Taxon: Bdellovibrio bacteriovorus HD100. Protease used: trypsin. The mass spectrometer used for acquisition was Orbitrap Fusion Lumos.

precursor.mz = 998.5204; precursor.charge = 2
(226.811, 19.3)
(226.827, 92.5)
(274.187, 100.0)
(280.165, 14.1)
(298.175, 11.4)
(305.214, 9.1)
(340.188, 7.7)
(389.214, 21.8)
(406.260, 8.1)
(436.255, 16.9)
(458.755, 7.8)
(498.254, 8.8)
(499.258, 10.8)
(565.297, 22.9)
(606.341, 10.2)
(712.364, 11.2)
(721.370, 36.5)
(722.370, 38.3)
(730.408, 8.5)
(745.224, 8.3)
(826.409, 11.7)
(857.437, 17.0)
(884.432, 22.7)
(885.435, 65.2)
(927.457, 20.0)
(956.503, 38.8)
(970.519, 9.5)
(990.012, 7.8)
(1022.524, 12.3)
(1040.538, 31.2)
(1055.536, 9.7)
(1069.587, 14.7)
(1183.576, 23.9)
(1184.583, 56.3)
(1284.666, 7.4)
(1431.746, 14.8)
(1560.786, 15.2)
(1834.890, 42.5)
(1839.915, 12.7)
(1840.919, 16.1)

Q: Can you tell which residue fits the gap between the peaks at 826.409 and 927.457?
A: The residue mass of threonine (T) is 101.048, which matches the gap of 101.048.

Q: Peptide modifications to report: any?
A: Yes; a TMTpro tag on the N-terminus.

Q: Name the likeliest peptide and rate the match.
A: (+304.21)-MEFNTIPEIIDDVR - 0.99

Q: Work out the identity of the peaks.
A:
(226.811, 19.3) [n/a]
(226.827, 92.5) [n/a]
(274.187, 100.0) [y2]
(280.165, 14.1) [n/a]
(298.175, 11.4) [n/a]
(305.214, 9.1) [cleaved tag]
(340.188, 7.7) [int IPE]
(389.214, 21.8) [y3]
(406.260, 8.1) [n/a]
(436.255, 16.9) [b1]
(458.755, 7.8) [n/a]
(498.254, 8.8) [n/a]
(499.258, 10.8) [n/a]
(565.297, 22.9) [b2]
(606.341, 10.2) [n/a]
(712.364, 11.2) [b3]
(721.370, 36.5) [n/a]
(722.370, 38.3) [n/a]
(730.408, 8.5) [y6]
(745.224, 8.3) [n/a]
(826.409, 11.7) [b4]
(857.437, 17.0) [n/a]
(884.432, 22.7) [n/a]
(885.435, 65.2) [n/a]
(927.457, 20.0) [b5]
(956.503, 38.8) [y8]
(970.519, 9.5) [n/a]
(990.012, 7.8) [p-17(2+)]
(1022.524, 12.3) [b6-18]
(1040.538, 31.2) [b6]
(1055.536, 9.7) [n/a]
(1069.587, 14.7) [y9]
(1183.576, 23.9) [n/a]
(1184.583, 56.3) [n/a]
(1284.666, 7.4) [y11]
(1431.746, 14.8) [y12]
(1560.786, 15.2) [y13]
(1834.890, 42.5) [n/a]
(1839.915, 12.7) [n/a]
(1840.919, 16.1) [n/a]

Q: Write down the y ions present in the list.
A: y2, y3, y6, y8, y9, y11, y12 and y13.

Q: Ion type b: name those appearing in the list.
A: b1, b2, b3, b4, b5 and b6.

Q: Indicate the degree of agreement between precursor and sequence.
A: Error -2.3 ppm vs. calculated m/z 998.5227.

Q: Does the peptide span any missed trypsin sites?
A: Missed sites: 0.